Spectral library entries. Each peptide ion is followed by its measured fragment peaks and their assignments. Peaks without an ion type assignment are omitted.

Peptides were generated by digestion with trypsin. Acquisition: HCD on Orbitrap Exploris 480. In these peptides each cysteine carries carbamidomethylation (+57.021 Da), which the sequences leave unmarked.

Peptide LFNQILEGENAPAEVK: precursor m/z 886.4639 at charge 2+
120.081 / 13 immonium F | 129.102 / 6 y1-H2O+ | 130.086 / 4 y1-NH3+ | 147.112 / 12 y1+ | 233.164 / 24 a2+ | 243.108 / 40 NQ internal | 246.181 / 12 y2+ | 261.159 / 24 b2+ |
262.118 / 5 FN internal | 298.139 / 8 PAE internal | 356.191 / 16 NQI internal | 375.202 / 15 b3+ | 390.177 / 11 FNQ internal | 397.209 / 7 PAEV internal | 469.278 / 7 NQIL internal | 486.233 / 11 b4-NH3+ |
503.261 / 41 b4+ | 525.307 / 5 y5-H2O+ | 543.313 / 59 y5+ | 588.351 / 12 a5+ | 599.320 / 13 b5-NH3+ | 616.346 / 24 b5+ | 712.401 / 4 b6-NH3+ | 728.390 / 16 y7+ |
841.446 / 4 b7-NH3+ | 857.436 / 8 y8+ | 914.456 / 63 y9+ | 1025.487 / 9 y10-H2O+ | 1043.499 / 57 y10+ | 1139.561 / 5 y11-NH3+ | 1156.583 / 100 y11+ | 1229.613 / 6 b11+ |
1269.661 / 32 y12+ | 1511.767 / 7 y14+
Reliability: 99%